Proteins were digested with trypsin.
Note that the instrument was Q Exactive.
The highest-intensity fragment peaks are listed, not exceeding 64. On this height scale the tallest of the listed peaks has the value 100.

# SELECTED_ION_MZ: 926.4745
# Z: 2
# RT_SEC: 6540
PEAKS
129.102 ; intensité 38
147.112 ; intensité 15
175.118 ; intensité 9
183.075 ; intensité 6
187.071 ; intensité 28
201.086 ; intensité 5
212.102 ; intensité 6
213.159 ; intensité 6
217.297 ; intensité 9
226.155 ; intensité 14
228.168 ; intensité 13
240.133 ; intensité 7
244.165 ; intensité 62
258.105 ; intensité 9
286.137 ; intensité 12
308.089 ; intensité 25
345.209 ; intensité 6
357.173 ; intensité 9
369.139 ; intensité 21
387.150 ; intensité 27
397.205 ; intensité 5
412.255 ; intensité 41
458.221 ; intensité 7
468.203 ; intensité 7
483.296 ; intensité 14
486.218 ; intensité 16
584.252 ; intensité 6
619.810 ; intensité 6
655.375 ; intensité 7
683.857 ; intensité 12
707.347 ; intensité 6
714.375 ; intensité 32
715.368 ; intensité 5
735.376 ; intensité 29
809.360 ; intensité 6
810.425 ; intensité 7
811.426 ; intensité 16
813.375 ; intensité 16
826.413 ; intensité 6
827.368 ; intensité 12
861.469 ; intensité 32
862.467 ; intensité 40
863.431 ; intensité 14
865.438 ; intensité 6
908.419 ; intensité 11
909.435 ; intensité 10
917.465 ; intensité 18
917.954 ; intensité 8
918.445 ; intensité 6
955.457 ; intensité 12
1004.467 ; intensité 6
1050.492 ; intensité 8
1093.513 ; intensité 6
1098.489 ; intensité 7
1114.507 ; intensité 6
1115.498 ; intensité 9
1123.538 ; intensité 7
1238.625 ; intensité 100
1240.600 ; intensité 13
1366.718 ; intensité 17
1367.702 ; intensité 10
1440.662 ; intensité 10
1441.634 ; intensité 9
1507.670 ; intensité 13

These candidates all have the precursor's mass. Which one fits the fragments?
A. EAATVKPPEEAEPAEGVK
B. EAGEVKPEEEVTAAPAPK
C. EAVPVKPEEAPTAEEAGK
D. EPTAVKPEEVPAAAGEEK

Choice B (EAGEVKPEEEVTAAPAPK). Count the b and y ions that match: 2 for A, 15 for B, 3 for C and 1 for D.

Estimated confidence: 99%
Ions assigned:
129.102 → y1-H2O
147.112 → y1
183.075 → b2-H2O
187.071 → GE internal
201.086 → b2
226.155 → y2-H2O
228.168 → VK internal
240.133 → AAP internal
244.165 → y2
258.105 → b3
286.137 → GEV internal
357.173 → AGEV internal
369.139 → b4-H2O
387.150 → b4
412.255 → y4
458.221 → a5
468.203 → b5-H2O
483.296 → y5
486.218 → b5
584.252 → PEEEV internal
619.810 → y12++
655.375 → y7
683.857 → y13++
917.465 → precursor-H2O++
917.954 → precursor-NH3++
1098.489 → b10
1238.625 → y12
1366.718 → y13
1440.662 → b14